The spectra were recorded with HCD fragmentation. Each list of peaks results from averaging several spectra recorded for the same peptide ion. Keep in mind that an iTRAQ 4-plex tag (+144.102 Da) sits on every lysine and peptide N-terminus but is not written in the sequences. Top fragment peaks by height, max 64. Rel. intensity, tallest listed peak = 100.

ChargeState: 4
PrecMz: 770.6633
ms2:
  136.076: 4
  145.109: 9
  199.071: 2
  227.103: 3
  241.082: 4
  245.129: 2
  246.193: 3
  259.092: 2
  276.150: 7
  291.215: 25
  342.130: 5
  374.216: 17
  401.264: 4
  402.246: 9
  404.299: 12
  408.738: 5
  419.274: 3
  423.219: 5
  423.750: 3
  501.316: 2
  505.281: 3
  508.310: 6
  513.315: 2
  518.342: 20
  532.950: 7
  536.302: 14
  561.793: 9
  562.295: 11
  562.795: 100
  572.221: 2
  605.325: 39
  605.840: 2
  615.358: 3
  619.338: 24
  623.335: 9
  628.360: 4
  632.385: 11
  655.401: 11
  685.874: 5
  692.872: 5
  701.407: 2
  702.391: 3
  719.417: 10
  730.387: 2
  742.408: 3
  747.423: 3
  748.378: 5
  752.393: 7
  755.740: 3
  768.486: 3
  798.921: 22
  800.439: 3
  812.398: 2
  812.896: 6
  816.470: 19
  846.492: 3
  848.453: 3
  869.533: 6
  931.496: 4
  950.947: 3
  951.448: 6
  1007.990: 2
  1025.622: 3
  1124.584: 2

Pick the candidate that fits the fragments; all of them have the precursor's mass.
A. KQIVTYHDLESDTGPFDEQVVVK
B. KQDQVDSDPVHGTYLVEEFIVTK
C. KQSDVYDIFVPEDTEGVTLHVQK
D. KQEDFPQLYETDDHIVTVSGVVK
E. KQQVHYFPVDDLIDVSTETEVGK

Answer: C (KQSDVYDIFVPEDTEGVTLHVQK). Count of matched b and y ions: 1 for A, 4 for B, 23 for C, 2 for D and 1 for E.

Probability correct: 0.99
What each peak is: 136.076 (imm(Y)); 145.109 (whole tag); 227.103 (PE internal); 291.215 (y1); 342.130 (PED internal); 374.216 (b4++); 401.264 (y2-H2O); 402.246 (y2-NH3); 419.274 (y2); 423.750 (b5++); 501.316 (y3-NH3); 505.281 (b6++); 513.315 (y8++); 518.342 (y3); 532.950 (y13+++); 562.795 (b7++); 572.221 (PEDTE internal); 619.338 (b8++); 628.360 (y10++); 655.401 (y4); 685.874 (y11++); 692.872 (b9++); 742.408 (b10++); 747.423 (b4); 768.486 (y5); 798.921 (y13++); 846.492 (b5); 848.453 (y14++); 869.533 (y6); 1025.622 (y8); 1124.584 (b7)